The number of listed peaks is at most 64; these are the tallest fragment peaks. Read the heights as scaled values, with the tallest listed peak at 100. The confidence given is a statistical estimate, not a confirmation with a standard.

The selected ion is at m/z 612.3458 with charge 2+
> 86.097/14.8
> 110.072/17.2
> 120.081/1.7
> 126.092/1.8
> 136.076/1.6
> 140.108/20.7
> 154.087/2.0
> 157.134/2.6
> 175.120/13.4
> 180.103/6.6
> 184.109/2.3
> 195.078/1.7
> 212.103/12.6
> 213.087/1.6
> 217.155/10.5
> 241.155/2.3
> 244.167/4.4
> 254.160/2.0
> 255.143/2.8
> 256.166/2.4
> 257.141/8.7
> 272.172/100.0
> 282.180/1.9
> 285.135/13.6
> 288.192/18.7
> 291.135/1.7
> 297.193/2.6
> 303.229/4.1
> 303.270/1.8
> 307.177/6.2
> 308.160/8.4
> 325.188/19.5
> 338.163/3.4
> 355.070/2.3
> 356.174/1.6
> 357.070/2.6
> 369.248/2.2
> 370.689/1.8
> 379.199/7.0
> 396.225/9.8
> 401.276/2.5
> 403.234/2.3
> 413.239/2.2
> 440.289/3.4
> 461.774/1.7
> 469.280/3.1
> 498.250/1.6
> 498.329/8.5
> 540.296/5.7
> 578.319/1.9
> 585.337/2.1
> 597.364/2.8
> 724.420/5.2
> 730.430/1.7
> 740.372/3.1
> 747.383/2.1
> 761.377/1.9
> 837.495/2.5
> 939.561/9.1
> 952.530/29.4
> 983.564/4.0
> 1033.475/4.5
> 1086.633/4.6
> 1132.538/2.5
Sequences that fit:
1. HFAK(+56.03)K(+56.03)LDPR (strong, 90%)
Molecular formula: C57H90N16O14
Error: -4.2 ppm
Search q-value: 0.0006
Protein: Glutaminase kidney isoform, mitochondrial (GLS, O94925)
Protein positions: 535-543
Order not shown by the fragments: none
Peak assignments: 175.12 -> y(1); 272.17 -> y(2); 939.56 -> y(7); 1086.63 -> y(8); 285.14 -> b(2); 356.17 -> b(3); 540.30 -> b(4); 724.42 -> b(5); 837.50 -> b(6); 952.53 -> b(7); 254.16 -> y(2)-H2O; 255.14 -> y(2)-NH3; 461.77 -> y(7)-NH3^2; 338.16 -> b(3)-H2O; 257.14 -> a(2); 213.09 -> int DP; 256.17 -> int AK(+56.03); 369.25 -> int K(+56.03)K(+56.03); 403.23 -> int FAK(+56.03); 413.24 -> int K(+56.03)LD; 440.29 -> int AK(+56.03)K(+56.03); 597.36 -> int K(+56.03)K(+56.03)LD; 86.10 -> immonium L/I; 110.07 -> immonium H; 120.08 -> immonium F

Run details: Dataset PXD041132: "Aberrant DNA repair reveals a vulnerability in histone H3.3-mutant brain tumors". Organism of origin: Homo sapiens. Conditions of this sample: strain: U2OS; material: cells (histone gel bands from total extract). Proteins were subjected to digestion with trypsin. Acquired on Q Exactive HF with HCD.